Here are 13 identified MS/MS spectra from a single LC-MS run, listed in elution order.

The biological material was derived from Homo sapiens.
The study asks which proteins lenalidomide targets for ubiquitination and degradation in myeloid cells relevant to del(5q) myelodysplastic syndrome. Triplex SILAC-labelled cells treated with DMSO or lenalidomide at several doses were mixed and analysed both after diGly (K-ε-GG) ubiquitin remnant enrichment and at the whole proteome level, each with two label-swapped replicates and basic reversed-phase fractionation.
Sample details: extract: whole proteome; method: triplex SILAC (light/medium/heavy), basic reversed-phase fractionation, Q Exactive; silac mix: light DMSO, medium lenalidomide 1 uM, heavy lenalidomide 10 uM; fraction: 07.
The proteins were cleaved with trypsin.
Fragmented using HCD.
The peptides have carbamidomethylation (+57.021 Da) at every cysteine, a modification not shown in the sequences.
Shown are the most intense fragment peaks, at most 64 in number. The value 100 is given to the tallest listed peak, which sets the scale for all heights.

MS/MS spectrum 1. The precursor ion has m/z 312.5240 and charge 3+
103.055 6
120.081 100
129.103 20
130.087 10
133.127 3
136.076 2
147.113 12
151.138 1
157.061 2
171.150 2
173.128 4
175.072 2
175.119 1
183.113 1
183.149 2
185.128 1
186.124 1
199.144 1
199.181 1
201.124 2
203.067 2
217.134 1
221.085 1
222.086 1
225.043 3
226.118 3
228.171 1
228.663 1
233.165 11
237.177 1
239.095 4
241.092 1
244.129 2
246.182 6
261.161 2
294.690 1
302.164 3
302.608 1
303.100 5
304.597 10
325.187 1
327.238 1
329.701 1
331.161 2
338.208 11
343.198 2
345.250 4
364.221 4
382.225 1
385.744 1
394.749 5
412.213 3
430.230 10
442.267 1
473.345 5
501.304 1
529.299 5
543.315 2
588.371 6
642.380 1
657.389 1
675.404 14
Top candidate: FLSDKVVK - high
Assigned peaks: 120.081 [Imm-F] | 129.103 [y1-H2O] | 130.087 [y1-NH3] | 147.113 [y1] | 171.150 [internal VV-CO] | 173.128 [y3²⁺] | 175.072 [internal SD-CO] | 183.113 [internal LS-H2O] | 199.144 [internal VV] | 201.124 [internal LS] | 203.067 [internal SD] | 228.171 [y2-H2O] | 228.663 [y4-NH3²⁺] | 233.165 [a2] | 237.177 [y4²⁺] | 244.129 [internal DK] | 246.182 [y2] | 261.161 [b2] | 294.690 [y5²⁺] | 327.238 [y3-H2O] | 331.161 [internal SDK] | 338.208 [y6²⁺] | 343.198 [internal DKV] | 345.250 [y3] | 385.744 [y7-H2O²⁺] | 394.749 [y7²⁺] | 430.230 [internal SDKV] | 442.267 [internal DKVV] | 473.345 [y4] | 588.371 [y5] | 657.389 [y6-H2O] | 675.404 [y6]

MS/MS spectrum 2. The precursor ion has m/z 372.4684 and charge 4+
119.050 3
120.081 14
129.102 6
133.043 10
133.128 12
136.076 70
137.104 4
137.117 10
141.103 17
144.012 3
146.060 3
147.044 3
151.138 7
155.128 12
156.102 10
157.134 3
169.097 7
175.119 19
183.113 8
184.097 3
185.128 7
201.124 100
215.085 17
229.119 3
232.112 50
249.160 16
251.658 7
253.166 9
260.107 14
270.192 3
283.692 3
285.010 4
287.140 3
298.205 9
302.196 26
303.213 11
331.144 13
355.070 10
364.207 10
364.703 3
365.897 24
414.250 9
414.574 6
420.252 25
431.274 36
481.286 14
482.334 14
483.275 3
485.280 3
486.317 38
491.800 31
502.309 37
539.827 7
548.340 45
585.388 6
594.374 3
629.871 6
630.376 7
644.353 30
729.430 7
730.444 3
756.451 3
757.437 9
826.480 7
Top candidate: DLYIRPNIAQKR - high
Assigned peaks: 136.076 [Imm-Y] | 157.134 [internal IA-CO] | 175.119 [y1] | 185.128 [internal IA] | 201.124 [a2] | 229.119 [b2] | 251.658 [y4²⁺] | 270.192 [internal IR] | 303.213 [y2] | 365.897 [y9³⁺] | 414.250 [y3-NH3] | 420.252 [y10³⁺] | 431.274 [y3] | 481.286 [internal IRPN] | 485.280 [y4-NH3] | 491.800 [y8²⁺] | 502.309 [y4] | 539.827 [y9-NH3²⁺] | 548.340 [y9²⁺] | 629.871 [y10²⁺] | 630.376 [y10²⁺+i] | 729.430 [y6] | 826.480 [y7]

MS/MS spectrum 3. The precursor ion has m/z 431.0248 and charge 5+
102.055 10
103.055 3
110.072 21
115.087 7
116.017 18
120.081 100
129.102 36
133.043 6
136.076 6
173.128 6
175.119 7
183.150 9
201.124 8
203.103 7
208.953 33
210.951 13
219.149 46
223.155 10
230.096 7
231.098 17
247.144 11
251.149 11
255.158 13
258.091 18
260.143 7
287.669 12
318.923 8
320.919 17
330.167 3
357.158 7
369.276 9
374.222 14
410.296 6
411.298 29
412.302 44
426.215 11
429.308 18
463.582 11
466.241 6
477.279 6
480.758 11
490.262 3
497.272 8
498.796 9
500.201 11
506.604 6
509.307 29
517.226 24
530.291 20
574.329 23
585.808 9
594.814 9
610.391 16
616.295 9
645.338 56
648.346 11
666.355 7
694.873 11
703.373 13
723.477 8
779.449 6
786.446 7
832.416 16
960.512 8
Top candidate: KMPCVFVTEVKEEPSSKR - high
Assigned peaks: 102.055 [Imm-E] | 120.081 [Imm-F] | 133.043 [Imm-C(cam)] | 175.119 [y1] | 260.143 [b2] | 287.669 [y5²⁺] | 330.167 [internal VTE] | 357.158 [internal PCV] | 463.582 [y12³⁺] | 477.279 [y4] | 480.758 [y8²⁺] | 500.201 [b4-NH3] | 517.226 [b4] | 530.291 [y9²⁺] | 574.329 [y5] | 585.808 [y10-H2O²⁺] | 594.814 [y10²⁺] | 616.295 [b5] | 645.338 [y11²⁺] | 694.873 [y12²⁺] | 703.373 [y6] | 832.416 [y7] | 960.512 [y8]

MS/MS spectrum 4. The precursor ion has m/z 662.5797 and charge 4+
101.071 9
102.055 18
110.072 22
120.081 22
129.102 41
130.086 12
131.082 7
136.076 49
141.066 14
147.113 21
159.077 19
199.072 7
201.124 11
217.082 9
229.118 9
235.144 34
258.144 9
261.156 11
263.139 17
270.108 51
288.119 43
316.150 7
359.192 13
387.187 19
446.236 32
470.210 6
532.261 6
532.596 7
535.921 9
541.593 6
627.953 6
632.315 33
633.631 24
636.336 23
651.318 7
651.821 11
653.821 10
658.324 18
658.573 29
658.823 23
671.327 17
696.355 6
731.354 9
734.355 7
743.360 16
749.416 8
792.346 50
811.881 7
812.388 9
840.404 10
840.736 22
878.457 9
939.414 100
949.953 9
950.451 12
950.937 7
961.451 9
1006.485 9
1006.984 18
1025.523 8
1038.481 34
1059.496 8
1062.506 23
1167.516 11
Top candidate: KGFDDSVGRNPQPSHFELPTYQK - fairly high
Assigned peaks: 101.071 [Imm-Q] | 102.055 [Imm-E] | 110.072 [Imm-H] | 120.081 [Imm-F] | 129.102 [y1-H2O] | 130.086 [y1-NH3] | 136.076 [Imm-Y] | 147.113 [y1] | 258.144 [y2-NH3] | 541.593 [b15³⁺] | 633.631 [b17³⁺] | 636.336 [y5] | 651.318 [b12²⁺] | 651.821 [b12²⁺+i] | 658.324 [prec-NH3⁴⁺] | 658.573 [prec-NH3⁴⁺+i] | 658.823 [prec-NH3⁴⁺+2i] | 671.327 [b18³⁺] | 734.355 [b14-H2O²⁺] | 743.360 [b14²⁺] | 749.416 [y6] | 811.881 [b15²⁺] | 812.388 [b15²⁺+i] | 840.404 [y22³⁺] | 840.736 [y22³⁺+i] | 878.457 [y7] | 949.953 [b17²⁺] | 950.451 [b17²⁺+i] | 1006.485 [b18²⁺] | 1006.984 [b18²⁺+i] | 1025.523 [y8] | 1059.496 [b10-NH3]

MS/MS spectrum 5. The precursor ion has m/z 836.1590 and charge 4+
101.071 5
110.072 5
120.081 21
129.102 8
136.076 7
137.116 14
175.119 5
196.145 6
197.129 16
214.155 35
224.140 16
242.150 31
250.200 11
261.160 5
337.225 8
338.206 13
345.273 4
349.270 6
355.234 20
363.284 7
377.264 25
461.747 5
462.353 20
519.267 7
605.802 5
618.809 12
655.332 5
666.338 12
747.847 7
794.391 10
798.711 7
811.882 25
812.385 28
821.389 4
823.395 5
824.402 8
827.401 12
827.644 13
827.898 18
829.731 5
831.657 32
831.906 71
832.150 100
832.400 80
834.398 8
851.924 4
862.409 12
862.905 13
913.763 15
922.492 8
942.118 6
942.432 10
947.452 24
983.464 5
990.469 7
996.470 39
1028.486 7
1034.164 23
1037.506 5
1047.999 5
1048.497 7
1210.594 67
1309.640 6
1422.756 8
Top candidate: QLIFTTEDNGKENKTPSSDAQDKQFGTWR - high
Assigned peaks: 101.071 [a1] | 120.081 [Imm-F] | 175.119 [y1] | 214.155 [a2] | 224.140 [b2-H2O] | 242.150 [b2] | 261.160 [internal IF] | 337.225 [b3-H2O] | 338.206 [b3-NH3] | 355.234 [b3] | 461.747 [y7²⁺] | 519.267 [y4] | 618.809 [y10²⁺] | 666.338 [y5] | 794.391 [y6] | 798.711 [y21³⁺] | 811.882 [y14²⁺] | 812.385 [y14²⁺+i] | 831.657 [prec-H2O⁴⁺] | 831.906 [prec-NH3⁴⁺] | 832.150 [prec-NH3⁴⁺+i] | 832.400 [prec-NH3⁴⁺+2i] | 851.924 [b15-NH3²⁺] | 862.409 [y15²⁺] | 862.905 [y15²⁺+i] | 913.763 [y24³⁺] | 922.492 [y7] | 947.452 [y25³⁺] | 983.464 [y17²⁺] | 996.470 [y26³⁺] | 1034.164 [y27³⁺] | 1037.506 [y8] | 1047.999 [y18²⁺] | 1048.497 [y18²⁺+i]

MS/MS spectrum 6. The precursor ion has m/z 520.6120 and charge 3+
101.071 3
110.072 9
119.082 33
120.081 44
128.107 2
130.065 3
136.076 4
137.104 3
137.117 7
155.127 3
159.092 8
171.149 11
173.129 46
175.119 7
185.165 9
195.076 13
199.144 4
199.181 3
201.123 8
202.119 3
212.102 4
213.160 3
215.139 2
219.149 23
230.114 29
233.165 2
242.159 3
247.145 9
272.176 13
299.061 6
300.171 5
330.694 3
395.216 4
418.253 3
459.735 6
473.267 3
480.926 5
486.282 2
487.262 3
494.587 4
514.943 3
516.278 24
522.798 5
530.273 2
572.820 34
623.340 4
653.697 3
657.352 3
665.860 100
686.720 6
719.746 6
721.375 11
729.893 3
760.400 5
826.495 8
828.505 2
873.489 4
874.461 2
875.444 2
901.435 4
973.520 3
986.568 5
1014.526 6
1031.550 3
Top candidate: TQWILEEIESRR - high
Assigned peaks: 101.071 [Imm-Q] | 159.092 [Imm-W] | 175.119 [y1] | 202.119 [a2] | 212.102 [b2-H2O] | 230.114 [b2] | 272.176 [internal WI-CO] | 300.171 [internal WI] | 330.694 [y5²⁺] | 395.216 [y6²⁺] | 418.253 [y3] | 459.735 [y7²⁺] | 516.278 [y8²⁺] | 530.273 [y4-NH3] | 572.820 [y9²⁺] | 657.352 [y10-NH3²⁺] | 665.860 [y10²⁺] | 721.375 [y11-NH3²⁺] | 729.893 [y11²⁺] | 901.435 [y7-NH3] | 1014.526 [y8-NH3] | 1031.550 [y8]

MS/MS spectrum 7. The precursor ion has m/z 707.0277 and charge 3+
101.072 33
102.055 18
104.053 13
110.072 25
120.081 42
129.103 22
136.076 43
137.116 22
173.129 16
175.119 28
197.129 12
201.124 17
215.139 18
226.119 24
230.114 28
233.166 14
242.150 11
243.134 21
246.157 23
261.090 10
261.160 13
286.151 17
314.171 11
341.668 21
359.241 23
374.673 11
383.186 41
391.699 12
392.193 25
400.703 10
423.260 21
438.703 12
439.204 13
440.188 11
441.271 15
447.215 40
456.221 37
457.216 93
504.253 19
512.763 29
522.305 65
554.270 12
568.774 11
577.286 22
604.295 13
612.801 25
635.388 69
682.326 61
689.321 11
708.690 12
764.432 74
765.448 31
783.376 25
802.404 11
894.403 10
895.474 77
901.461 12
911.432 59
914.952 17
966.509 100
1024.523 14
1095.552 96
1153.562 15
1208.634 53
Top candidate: QRGDPQTQLEAMELYLAR - high
Assigned peaks: 101.072 [a1] | 102.055 [Imm-E] | 104.053 [Imm-M] | 136.076 [Imm-Y] | 175.119 [y1] | 215.139 [internal LE-CO] | 226.119 [internal PQ] | 230.114 [internal QT] | 242.150 [internal QL] | 243.134 [internal LE] | 246.157 [y2] | 261.090 [internal ME] | 314.171 [internal LEA] | 341.668 [b6²⁺] | 359.241 [y3] | 383.186 [b7-H2O²⁺] | 392.193 [b7²⁺] | 439.204 [b4-H2O] | 440.188 [b4-NH3] | 447.215 [b8-H2O²⁺] | 456.221 [b8²⁺] | 457.216 [b4] | 504.253 [b9-NH3²⁺] | 512.763 [b9²⁺] | 522.305 [y4] | 554.270 [b5] | 568.774 [b10-NH3²⁺] | 577.286 [b10²⁺] | 604.295 [b11-NH3²⁺] | 612.801 [b11²⁺] | 635.388 [y5] | 682.326 [b6] | 764.432 [y6] | 783.376 [b7] | 894.403 [b8-NH3] | 895.474 [y7] | 911.432 [b8] | 966.509 [y8] | 1024.523 [b9] | 1095.552 [y9] | 1153.562 [b10] | 1208.634 [y10]

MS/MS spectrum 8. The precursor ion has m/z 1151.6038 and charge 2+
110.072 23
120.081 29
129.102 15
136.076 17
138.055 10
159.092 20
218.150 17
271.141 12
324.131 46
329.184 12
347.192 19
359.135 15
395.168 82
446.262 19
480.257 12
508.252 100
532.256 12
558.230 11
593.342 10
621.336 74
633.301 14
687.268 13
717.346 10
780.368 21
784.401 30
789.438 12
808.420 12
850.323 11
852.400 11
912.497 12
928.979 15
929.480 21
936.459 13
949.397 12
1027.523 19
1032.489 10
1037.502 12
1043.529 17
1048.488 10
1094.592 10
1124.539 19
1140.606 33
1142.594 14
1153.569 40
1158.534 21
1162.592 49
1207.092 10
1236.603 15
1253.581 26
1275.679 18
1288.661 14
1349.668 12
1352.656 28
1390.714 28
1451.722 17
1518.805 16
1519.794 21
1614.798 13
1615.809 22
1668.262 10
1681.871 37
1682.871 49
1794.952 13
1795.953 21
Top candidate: DAHALIYKDLPFETLEVEAK - high
Assigned peaks: 110.072 [Imm-H] | 120.081 [Imm-F] | 129.102 [y1-H2O] | 136.076 [Imm-Y] | 218.150 [y2] | 324.131 [b3] | 329.184 [y3-H2O] | 347.192 [y3] | 395.168 [b4] | 446.262 [y4] | 480.257 [a5] | 508.252 [b5] | 593.342 [a6] | 621.336 [b6] | 717.346 [internal PFETLE] | 784.401 [b7] | 789.438 [y7] | 912.497 [b8] | 928.979 [b16²⁺] | 929.480 [b16²⁺+i] | 1027.523 [b9] | 1140.606 [b10] | 1142.594 [prec-H2O²⁺] | 1162.592 [y10] | 1275.679 [y11] | 1390.714 [y12] | 1518.805 [y13] | 1681.871 [y14] | 1682.871 [y14+i] | 1794.952 [y15] | 1795.953 [y15+i]

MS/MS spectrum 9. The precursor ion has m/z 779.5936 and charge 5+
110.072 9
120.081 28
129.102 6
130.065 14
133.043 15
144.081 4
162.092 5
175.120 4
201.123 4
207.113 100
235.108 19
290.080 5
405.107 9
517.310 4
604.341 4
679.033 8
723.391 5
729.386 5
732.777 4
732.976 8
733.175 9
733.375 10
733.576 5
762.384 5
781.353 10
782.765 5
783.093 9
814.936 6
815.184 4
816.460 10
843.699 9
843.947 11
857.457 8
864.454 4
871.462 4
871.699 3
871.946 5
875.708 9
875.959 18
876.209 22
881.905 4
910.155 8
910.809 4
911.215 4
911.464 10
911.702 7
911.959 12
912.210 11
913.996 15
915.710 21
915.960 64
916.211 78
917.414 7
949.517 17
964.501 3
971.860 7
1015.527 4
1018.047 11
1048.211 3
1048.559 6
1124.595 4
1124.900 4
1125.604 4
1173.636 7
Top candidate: SFCEDLTEGKFSFPTIHAIWSRPESTQVQNILR - fairly high
Assigned peaks: 110.072 [Imm-H] | 120.081 [Imm-F] | 133.043 [Imm-C(cam)] | 175.120 [y1] | 207.113 [a2] | 235.108 [b2] | 405.107 [internal CED] | 679.033 [y17³⁺] | 732.777 [y31⁵⁺] | 732.976 [y31⁵⁺+i] | 733.175 [y31⁵⁺+2i] | 733.375 [y31⁵⁺+3i] | 782.765 [y20³⁺] | 783.093 [y20³⁺+i] | 857.457 [y14²⁺] | 913.996 [y15²⁺] | 949.517 [y16²⁺] | 1018.047 [y17²⁺] | 1048.211 [y27³⁺] | 1173.636 [y20²⁺]

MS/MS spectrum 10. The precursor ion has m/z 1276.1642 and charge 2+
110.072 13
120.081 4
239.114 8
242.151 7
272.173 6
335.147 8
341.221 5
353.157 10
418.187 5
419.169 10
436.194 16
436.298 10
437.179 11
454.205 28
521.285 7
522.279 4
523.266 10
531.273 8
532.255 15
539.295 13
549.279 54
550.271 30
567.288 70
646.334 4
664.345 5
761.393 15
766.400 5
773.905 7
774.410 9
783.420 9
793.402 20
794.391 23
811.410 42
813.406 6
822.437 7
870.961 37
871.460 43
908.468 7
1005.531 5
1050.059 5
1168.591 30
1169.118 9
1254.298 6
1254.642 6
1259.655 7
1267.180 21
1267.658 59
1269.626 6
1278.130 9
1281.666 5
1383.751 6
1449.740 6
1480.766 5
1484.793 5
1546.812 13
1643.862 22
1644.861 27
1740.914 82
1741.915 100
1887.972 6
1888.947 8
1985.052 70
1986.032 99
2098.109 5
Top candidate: QSHTLPFPPPPALPFYPASAYPR - high
Assigned peaks: 110.072 [Imm-H] | 120.081 [Imm-F] | 239.114 [internal HT] | 272.173 [y2] | 335.147 [b3-H2O] | 353.157 [b3] | 436.194 [b4-H2O] | 437.179 [b4-NH3] | 454.205 [b4] | 539.295 [a5] | 549.279 [b5-H2O] | 550.271 [b5-NH3] | 567.288 [b5] | 646.334 [b6-H2O] | 664.345 [b6] | 761.393 [y7] | 773.905 [y14²⁺] | 774.410 [y14²⁺+i] | 783.420 [a7] | 793.402 [b7-H2O] | 794.391 [b7-NH3] | 811.410 [b7] | 822.437 [y15²⁺] | 870.961 [y16²⁺] | 871.460 [y16²⁺+i] | 908.468 [b8] | 1005.531 [b9] | 1050.059 [b20-H2O²⁺] | 1168.591 [y10] | 1267.180 [prec-H2O²⁺] | 1267.658 [prec-NH3²⁺] | 1281.666 [y11] | 1383.751 [b13] | 1449.740 [y13] | 1546.812 [y14] | 1643.862 [y15] | 1644.861 [y15+i] | 1740.914 [y16] | 1741.915 [y16+i] | 1887.972 [b17] | 1985.052 [y18] | 2098.109 [y19]

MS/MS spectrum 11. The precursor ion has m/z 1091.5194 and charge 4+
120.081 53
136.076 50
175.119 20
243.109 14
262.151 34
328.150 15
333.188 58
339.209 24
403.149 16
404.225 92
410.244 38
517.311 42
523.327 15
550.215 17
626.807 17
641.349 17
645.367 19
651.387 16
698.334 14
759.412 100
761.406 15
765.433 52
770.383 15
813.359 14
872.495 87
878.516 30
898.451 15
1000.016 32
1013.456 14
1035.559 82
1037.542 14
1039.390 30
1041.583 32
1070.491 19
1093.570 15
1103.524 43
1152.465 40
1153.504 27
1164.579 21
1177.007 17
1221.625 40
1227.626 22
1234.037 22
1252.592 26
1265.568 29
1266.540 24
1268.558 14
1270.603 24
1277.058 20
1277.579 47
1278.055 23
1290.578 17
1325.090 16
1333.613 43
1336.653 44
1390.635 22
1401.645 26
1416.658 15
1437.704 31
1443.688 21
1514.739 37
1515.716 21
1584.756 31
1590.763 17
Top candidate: ISPETLEQDGTVMLPDCHTEGQNILFTDGEYINQIAASR - high
Assigned peaks: 120.081 [Imm-F] | 136.076 [Imm-Y] | 175.119 [y1] | 243.109 [internal QN] | 262.151 [y2] | 328.150 [internal PET] | 333.188 [y3] | 403.149 [internal TDGE] | 404.225 [y4] | 517.311 [y5] | 641.349 [b6] | 645.367 [y6] | 698.334 [internal PETLEQ] | 759.412 [y7] | 770.383 [b7] | 872.495 [y8] | 898.451 [b8] | 1035.559 [y9] | 1070.491 [b10] | 1164.579 [y10] | 1221.625 [y11] | 1252.592 [b12-H2O] | 1268.558 [b23-NH3²⁺] | 1270.603 [b12] | 1277.058 [b23²⁺] | 1325.090 [b24-NH3²⁺] | 1333.613 [b24²⁺] | 1336.653 [y12] | 1401.645 [b13] | 1416.658 [y25-NH3²⁺] | 1437.704 [y13] | 1514.739 [b14] | 1584.756 [y14]

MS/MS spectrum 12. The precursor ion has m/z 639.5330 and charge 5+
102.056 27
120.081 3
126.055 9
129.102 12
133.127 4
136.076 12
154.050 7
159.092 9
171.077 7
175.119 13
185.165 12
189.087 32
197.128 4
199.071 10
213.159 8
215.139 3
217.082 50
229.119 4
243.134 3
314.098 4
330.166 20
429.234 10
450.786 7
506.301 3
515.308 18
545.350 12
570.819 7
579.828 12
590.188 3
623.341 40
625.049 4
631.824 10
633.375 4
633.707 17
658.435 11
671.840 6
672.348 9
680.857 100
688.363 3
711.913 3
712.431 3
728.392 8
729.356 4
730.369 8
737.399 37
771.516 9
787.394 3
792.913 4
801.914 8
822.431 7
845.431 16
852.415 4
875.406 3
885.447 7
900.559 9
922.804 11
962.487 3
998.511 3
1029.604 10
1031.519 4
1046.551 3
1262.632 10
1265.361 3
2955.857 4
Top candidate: SELVNWYLKEIESEIDSEEELINKKR - high
Assigned peaks: 102.056 [Imm-E] | 136.076 [Imm-Y] | 159.092 [Imm-W] | 175.119 [y1] | 185.165 [internal LV-CO] | 189.087 [a2] | 199.071 [b2-H2O] | 213.159 [internal LV] | 215.139 [internal EL-CO] | 217.082 [b2] | 229.119 [internal ID] | 243.134 [internal EL] | 330.166 [b3] | 429.234 [b4] | 450.786 [y7²⁺] | 506.301 [y8-H2O²⁺] | 515.308 [y8²⁺] | 545.350 [y4] | 570.819 [y9-H2O²⁺] | 579.828 [y9²⁺] | 623.341 [y10²⁺] | 631.824 [b10²⁺] | 658.435 [y5] | 672.348 [y11-NH3²⁺] | 680.857 [y11²⁺] | 688.363 [b11²⁺] | 728.392 [y12-H2O²⁺] | 729.356 [b6] | 737.399 [y12²⁺] | 771.516 [y6] | 787.394 [b13-H2O²⁺] | 792.913 [y13-H2O²⁺] | 801.914 [y13²⁺] | 822.431 [y20³⁺] | 845.431 [y14²⁺] | 852.415 [b14-NH3²⁺] | 900.559 [y7] | 1029.604 [y8] | 1262.632 [b10]

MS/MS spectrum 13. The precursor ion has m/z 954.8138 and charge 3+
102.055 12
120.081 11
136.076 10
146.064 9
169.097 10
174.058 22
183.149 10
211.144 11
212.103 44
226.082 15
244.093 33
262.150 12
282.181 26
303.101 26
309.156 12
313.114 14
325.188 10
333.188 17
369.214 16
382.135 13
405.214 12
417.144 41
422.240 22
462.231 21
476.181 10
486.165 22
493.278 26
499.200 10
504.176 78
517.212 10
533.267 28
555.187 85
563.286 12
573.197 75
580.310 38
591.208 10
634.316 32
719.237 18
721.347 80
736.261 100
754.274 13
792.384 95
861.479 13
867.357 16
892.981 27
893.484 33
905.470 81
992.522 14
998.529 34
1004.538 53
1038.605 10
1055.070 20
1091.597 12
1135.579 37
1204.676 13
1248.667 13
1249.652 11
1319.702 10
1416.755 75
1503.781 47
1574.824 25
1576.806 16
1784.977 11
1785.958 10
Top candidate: [+42.0106]-MENSSYLPNPLASPALMVLASTAEASR - fairly high
Assigned peaks: 102.055 [Imm-E] | 136.076 [Imm-Y] | 146.064 [a1] | 169.097 [internal PA] | 174.058 [b1] | 183.149 [internal LP-CO] | 211.144 [internal LP] | 212.103 [internal PN] | 226.082 [internal EN-H2O] | 244.093 [internal EN] | 262.150 [y2] | 282.181 [internal PLA] | 303.101 [b2] | 309.156 [internal PNP] | 325.188 [internal LPN] | 333.188 [y3] | 369.214 [internal PLAS] | 417.144 [b3] | 422.240 [internal LPNP] | 462.231 [y4] | 476.181 [a4] | 486.165 [b4-H2O] | 493.278 [internal PNPLA] | 504.176 [b4] | 533.267 [y5] | 573.197 [b5-H2O] | 580.310 [internal PNPLAS] | 591.208 [b5] | 634.316 [y6] | 721.347 [y7] | 736.261 [b6-H2O] | 754.274 [b6] | 792.384 [y8] | 867.357 [b7] | 892.981 [y18²⁺] | 893.484 [y18²⁺+i] | 905.470 [y9] | 998.529 [y20²⁺] | 1004.538 [y10] | 1055.070 [y21²⁺] | 1135.579 [y11] | 1248.667 [y12] | 1319.702 [y13] | 1416.755 [y14] | 1503.781 [y15] | 1574.824 [y16]